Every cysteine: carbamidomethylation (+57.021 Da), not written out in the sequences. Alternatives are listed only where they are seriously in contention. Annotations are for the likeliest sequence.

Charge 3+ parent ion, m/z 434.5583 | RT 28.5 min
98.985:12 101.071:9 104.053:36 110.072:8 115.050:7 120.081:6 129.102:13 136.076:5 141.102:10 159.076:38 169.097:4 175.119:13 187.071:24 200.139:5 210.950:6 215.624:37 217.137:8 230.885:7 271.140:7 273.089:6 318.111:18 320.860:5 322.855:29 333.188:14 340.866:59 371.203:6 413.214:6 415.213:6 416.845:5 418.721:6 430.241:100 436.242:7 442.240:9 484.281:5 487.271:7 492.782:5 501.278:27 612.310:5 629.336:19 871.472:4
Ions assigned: 175.119 y1, 333.188 y3, 430.241 y4, 215.624 y4(2+), 501.278 y5, 629.336 y6, 871.472 y7, 436.242 y7(2+), 492.782 y8(2+), 187.071 b2, 318.111 b3, 413.214 y4-NH3, 612.310 y6-NH3, 159.076 a2, 141.102 internal AP-CO, 169.097 internal AP, 371.203 internal K(+114.04)Q, 442.240 internal K(+114.04)QA, 487.271 internal MLK(+114.04), 101.071 Imm-Q, 104.053 Imm-M
Top candidate: DAMLK(+114.04)QAPASR, probability 0.99
Modifications: a diglycine remnant of ubiquitin on K5
Molecular formula: C53H92N18O18S
Error: -2.1 ppm
Intensity explained: 66%
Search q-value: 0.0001
Protein match: Septin-9 (Septin9, Q80UG5)
Position in protein: 256-266
Organism: Mus musculus
Stretches of unproven order: D1-A2, A9-S10

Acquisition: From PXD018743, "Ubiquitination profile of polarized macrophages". Taxon: Mus musculus. Urea lysis, DTT reduction, iodoacetamide alkylation, trypsin digestion, C18 desalting, K-ε-GG antibody enrichment (PTMScan); nanoLC on 30 cm C18 column, Q Exactive Plus data-dependent top 10, positive mode. Sample details: material: macrophages; treatment: vehicle (PBS); extract: K-ε-GG ubiquitin remnant peptide enrichment. Protease: trypsin. Peptides were fragmented with HCD.